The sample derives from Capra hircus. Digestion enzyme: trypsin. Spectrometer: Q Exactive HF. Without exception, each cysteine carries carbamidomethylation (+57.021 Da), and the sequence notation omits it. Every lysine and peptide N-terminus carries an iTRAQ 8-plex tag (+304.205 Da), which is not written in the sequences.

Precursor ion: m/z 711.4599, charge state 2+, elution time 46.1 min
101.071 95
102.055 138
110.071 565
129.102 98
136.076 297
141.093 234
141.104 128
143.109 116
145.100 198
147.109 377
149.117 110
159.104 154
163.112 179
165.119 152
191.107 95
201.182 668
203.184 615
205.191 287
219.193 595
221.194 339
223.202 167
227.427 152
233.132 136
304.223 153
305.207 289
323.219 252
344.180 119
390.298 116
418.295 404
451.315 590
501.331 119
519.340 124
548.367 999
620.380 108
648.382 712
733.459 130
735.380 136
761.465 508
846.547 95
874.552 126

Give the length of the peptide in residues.
Peptide length = 7 residues.

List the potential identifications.
LTEIIPK
ID confidence: high, 95%

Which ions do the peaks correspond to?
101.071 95 unknown
102.055 138 E immonium
110.071 565 unknown
129.102 98 unknown
136.076 297 unknown
141.093 234 unknown
141.104 128 unknown
143.109 116 unknown
145.100 198 unknown
147.109 377 unknown
149.117 110 unknown
159.104 154 unknown
163.112 179 unknown
165.119 152 unknown
191.107 95 unknown
201.182 668 unknown
203.184 615 unknown
205.191 287 unknown
219.193 595 unknown
221.194 339 unknown
223.202 167 unknown
227.427 152 unknown
233.132 136 unknown
304.223 153 unknown
305.207 289 unknown
323.219 252 unknown
344.180 119 internal TEI
390.298 116 a1
418.295 404 b1
451.315 590 y1
501.331 119 b2-H2O
519.340 124 b2
548.367 999 y2
620.380 108 unknown
648.382 712 b3
733.459 130 unknown
735.380 136 unknown
761.465 508 b4
846.547 95 unknown
874.552 126 b5